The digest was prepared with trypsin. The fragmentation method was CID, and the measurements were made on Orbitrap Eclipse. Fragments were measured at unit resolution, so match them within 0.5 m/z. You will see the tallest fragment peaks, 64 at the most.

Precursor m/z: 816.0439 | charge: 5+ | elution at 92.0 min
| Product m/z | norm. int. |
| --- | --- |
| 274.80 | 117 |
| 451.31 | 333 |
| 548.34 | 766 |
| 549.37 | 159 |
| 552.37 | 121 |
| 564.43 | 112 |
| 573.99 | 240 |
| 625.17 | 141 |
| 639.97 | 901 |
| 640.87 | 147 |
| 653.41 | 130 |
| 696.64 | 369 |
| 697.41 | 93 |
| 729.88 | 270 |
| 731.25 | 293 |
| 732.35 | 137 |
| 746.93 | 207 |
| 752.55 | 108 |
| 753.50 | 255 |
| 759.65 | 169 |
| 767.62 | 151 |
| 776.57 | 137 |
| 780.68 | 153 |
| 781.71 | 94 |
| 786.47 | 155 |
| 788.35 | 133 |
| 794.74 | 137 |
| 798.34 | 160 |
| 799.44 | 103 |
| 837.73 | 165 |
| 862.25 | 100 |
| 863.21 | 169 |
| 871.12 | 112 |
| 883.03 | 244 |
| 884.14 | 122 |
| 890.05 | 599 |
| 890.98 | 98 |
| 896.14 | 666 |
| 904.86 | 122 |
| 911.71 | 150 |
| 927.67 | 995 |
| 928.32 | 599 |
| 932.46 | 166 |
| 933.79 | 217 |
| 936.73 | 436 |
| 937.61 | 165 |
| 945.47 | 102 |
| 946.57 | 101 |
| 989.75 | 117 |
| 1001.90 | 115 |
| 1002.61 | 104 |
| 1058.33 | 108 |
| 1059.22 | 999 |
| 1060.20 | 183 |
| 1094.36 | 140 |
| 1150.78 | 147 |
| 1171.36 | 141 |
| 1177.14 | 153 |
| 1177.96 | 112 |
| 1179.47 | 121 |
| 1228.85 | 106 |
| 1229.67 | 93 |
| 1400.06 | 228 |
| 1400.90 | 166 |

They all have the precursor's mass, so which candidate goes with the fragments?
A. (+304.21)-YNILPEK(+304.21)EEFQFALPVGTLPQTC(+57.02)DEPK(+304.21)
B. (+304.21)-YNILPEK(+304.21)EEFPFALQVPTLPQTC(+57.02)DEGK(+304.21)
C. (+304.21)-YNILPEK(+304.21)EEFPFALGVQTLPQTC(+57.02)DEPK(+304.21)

Best fit: C
b and y ions that find a matching peak: 11 for A, 9 for B and 16 for C.

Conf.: confident
Ion assignments: 274.80 = y2++, 451.31 = y1, 548.34 = y2, 549.37 = y2 isotope, 639.97 = y8++, 696.64 = y9++, 746.93 = y10++, 863.21 = b9++, 936.73 = b10++, 945.47 = y14++, 1094.36 = b13++ or y17-H2O++, 1150.78 = b14++, 1179.47 = b15++, 1228.85 = b16++, 1400.06 = b19++